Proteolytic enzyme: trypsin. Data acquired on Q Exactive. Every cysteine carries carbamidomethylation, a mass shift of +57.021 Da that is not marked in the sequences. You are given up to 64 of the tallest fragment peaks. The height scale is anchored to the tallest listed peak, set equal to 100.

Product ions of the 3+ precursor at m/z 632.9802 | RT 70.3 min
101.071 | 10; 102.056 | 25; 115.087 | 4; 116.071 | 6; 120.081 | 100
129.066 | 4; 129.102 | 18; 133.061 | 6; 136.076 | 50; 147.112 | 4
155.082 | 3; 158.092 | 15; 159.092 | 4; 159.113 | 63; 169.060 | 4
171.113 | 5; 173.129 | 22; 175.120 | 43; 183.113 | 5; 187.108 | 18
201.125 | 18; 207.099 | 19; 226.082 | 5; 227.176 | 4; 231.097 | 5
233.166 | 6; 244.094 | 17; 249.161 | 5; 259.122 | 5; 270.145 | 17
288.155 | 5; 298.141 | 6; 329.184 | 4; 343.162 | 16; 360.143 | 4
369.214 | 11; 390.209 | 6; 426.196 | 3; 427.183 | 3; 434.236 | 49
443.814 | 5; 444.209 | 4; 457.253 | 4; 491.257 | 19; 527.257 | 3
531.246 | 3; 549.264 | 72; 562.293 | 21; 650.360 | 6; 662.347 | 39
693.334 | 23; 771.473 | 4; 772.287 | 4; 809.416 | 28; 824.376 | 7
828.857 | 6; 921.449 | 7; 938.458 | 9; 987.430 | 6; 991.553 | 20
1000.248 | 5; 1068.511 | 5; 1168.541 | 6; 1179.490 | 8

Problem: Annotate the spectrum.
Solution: y1 (175.12), y4 (434.24), y5 (549.26), y6 (662.35), y7 (809.42), y8 (938.46), y10 (1168.54), b2 (187.11), b3 (288.16), y1-NH3 (158.09), b3-H2O (270.15), b4-H2O (369.21), a2 (159.11), int VT-CO (173.13), int VT-H2O (183.11), int VT (201.13), int TE (231.10), int QD (244.09), int TVQ (329.18), int VQD (343.16), int TEE (360.14), int TVQD (444.21), imm. Q (101.07), imm. E (102.06), imm. F (120.08)

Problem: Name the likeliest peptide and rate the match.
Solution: SVTVQDVTEEFIDSTAR 99%

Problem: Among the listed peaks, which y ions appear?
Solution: y1, y4, y5, y6, y7, y8 and y10.